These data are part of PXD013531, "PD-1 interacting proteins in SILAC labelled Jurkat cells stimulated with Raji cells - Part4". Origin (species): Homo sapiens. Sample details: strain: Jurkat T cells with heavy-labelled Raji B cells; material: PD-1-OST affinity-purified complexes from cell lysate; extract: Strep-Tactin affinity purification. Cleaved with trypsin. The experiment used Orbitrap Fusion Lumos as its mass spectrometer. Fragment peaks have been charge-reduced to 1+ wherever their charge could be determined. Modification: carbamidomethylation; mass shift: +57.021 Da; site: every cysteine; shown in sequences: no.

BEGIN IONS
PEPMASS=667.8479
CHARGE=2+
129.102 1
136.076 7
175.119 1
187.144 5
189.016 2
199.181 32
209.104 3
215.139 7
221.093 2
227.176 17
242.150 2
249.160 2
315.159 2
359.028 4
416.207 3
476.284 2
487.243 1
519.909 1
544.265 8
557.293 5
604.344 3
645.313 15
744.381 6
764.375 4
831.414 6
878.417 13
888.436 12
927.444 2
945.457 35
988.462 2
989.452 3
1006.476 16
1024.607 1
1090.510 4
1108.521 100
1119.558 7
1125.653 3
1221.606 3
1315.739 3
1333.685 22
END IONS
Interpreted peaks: 1108.521 y11, 945.457 y10, 199.181 a2, 227.176 b2, 645.313 y6, 888.436 y9, 544.265 y5, 136.076 Imm-Y, 831.414 y8, 744.381 y7, 1090.510 y11-H2O, 1221.606 y12, 416.207 y3, 927.444 y10-H2O, 315.159 y2, 221.093 internal YG, 487.243 y4
Assignment: IIYGGSVTGATCK(+8) 0.99
PTMs: a heavy SILAC label on K13
Calculated monoisotopic mass: 1333.6791 Da
Share of listed intensity explained: 69%
Neutral mass: 1333.681 Da